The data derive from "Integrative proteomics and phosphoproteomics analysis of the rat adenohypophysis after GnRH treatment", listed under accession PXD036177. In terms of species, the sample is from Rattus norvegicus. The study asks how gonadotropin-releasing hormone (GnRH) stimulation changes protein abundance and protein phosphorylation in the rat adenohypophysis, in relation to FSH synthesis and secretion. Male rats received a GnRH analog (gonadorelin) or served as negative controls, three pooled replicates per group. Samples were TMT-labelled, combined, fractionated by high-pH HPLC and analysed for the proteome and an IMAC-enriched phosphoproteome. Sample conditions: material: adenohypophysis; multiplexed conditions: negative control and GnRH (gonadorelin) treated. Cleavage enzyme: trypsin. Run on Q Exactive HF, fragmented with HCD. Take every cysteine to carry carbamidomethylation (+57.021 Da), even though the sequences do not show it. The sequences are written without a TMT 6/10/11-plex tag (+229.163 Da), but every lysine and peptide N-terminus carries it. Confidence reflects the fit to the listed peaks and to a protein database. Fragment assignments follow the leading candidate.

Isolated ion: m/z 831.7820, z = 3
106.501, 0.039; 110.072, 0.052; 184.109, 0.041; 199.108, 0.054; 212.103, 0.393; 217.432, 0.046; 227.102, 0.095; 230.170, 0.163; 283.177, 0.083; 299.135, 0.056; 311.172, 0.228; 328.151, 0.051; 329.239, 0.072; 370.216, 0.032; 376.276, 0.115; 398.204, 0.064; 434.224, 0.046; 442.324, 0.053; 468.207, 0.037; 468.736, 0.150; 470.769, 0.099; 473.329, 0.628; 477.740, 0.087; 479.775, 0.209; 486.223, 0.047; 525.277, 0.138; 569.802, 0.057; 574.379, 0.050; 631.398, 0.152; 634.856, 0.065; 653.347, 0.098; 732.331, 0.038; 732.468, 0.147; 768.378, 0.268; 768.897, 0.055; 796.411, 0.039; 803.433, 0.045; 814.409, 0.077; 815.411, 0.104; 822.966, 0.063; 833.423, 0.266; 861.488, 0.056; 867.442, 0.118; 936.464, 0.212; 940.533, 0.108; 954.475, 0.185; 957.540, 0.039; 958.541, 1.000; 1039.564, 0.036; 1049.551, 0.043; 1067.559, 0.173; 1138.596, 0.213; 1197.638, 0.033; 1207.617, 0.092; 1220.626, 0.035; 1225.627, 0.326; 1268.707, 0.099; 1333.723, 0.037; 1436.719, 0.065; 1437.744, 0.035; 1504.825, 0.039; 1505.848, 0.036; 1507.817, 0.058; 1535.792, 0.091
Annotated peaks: 184.109 (int PN-CO); 199.108 (int TP); 212.103 (int PN); 227.102 (int PE); 230.170 (cleaved tag); 299.135 (int SPN); 311.172 (int PNV); 328.151 (int PET); 376.276 (y1); 398.204 (int SPNV); 470.769 (y7-H2O^2); 473.329 (y2); 479.775 (y7^2); 486.223 (int PETGT); 574.379 (y3); 631.398 (y4); 634.856 (y10^2); 653.347 (b5); 768.378 (b6); 861.488 (y6); 867.442 (b7); 936.464 (b8-H2O); 940.533 (y7-H2O); 954.475 (b8); 958.541 (y7); 1039.564 (a9); 1049.551 (b9-H2O); 1067.559 (b9); 1138.596 (b10); 1197.638 (a11); 1207.617 (b11-H2O); 1225.627 (b11); 1268.707 (y10); 1436.719 (b13); 1535.792 (b14)
Possible identities:
1. GPPGDDVSIASPNVPETGTPK (very high, 99%)
Modifications: only the fixed ones
Molecular formula: C103[13C]8H179N25[15N]2O37
Monoisotopic mass: 2492.3164 Da
Precursor mass error: +3.1 ppm
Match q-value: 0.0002
Protein: HBS1-like protein (Hbs1l, Q6AXM7)
Protein positions: 189-209
Stretches of unproven order: G1-D5, P12-N13, E16-T17